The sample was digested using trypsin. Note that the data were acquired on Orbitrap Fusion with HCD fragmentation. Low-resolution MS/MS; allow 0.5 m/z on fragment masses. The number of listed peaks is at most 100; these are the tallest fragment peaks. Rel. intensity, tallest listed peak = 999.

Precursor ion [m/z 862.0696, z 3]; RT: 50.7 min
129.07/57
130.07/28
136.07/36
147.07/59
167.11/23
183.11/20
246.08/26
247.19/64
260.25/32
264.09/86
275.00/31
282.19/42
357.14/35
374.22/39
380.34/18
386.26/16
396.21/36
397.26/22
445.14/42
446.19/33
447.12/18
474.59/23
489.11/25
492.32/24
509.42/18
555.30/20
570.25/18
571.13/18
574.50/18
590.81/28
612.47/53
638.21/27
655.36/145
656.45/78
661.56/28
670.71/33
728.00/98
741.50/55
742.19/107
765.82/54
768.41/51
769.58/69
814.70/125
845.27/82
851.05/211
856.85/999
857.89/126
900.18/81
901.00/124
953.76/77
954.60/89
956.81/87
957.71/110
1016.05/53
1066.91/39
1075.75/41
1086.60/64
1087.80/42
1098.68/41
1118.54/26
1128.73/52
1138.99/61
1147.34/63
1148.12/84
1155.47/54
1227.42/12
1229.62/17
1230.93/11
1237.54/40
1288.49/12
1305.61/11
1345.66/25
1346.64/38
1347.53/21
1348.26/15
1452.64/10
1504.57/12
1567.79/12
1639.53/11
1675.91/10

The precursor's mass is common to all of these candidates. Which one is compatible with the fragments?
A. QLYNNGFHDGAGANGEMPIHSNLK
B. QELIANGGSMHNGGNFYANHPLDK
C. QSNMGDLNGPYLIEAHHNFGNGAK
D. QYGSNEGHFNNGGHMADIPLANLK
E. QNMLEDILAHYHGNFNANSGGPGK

The answer is QYGSNEGHFNNGGHMADIPLANLK, option D. b and y ions matched: 6 for A, 11 for B, 6 for C, 13 for D and 5 for E.

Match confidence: high
What each peak is:
- y(16)++, 856.85
- b(16)++, 851.05
- y(6), 655.36
- b(14)-NH3++, 742.19
- y(9), 954.60
- b(18)-NH3++ or b(18)-H2O++, 956.81
- a(2), 264.09
- a(8), 845.27
- b(17)-H2O++ or b(17)-NH3++, 900.18
- y(6) M+1, 656.45
- y(18)++, 953.76
- y(22)++, 1147.34
- y(1), 147.07
- y(1)-H2O, 129.07
- y(7), 768.41
- y(4), 445.14
- y(3), 374.22
- imm(Y), 136.07
- y(3)-NH3, 357.14
- y(2), 260.25
- b(2)-NH3, 275.00
- y(21)++, 1118.54